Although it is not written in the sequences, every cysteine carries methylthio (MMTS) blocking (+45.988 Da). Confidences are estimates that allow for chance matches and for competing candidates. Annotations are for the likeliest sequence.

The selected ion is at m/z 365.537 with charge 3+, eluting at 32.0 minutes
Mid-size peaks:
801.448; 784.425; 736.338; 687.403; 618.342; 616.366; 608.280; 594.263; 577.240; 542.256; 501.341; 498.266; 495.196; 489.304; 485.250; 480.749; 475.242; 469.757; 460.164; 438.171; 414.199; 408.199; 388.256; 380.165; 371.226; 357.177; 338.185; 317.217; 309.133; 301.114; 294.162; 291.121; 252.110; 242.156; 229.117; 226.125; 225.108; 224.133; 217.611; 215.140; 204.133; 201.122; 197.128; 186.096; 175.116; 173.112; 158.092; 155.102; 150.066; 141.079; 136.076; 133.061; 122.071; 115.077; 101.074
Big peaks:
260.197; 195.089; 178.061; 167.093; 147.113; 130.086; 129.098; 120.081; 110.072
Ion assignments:
147.113  y1 +K
260.197  y2 +I
388.256  y3 +Q
501.341  y4 +L
616.366  y5 +D
687.403  y6 +A
801.448  y7 +N
469.757  y8(2+) +H
498.266  y9(2+) +G
408.199  b4
594.263  b6 +AD
130.086  y1-17
371.226  y3-17
784.425  y7-17
577.240  b6-17
301.114  internal NAD
309.133  internal GHN
357.177  internal DLQ
380.165  internal GHNA
414.199  internal NADL
438.171  internal HNAD
110.072  imm(H)
Suggested sequence: VGHNADLQIK - 99%
PTMs: none
Theoretical neutral mass: 1093.5880 Da
Bond coverage: 9 of 9
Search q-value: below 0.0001
Measured neutral mass: 1093.589 Da
Stretches of unproven order: none

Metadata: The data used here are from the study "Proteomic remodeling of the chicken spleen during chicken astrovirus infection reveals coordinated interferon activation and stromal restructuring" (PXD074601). Taxon: Gallus gallus. Sample details: strain: specific-pathogen-free White Leghorn; material: spleen; time: 4 days post-infection. The proteins underwent trypsin digestion. Acquisition was done on Q Exactive.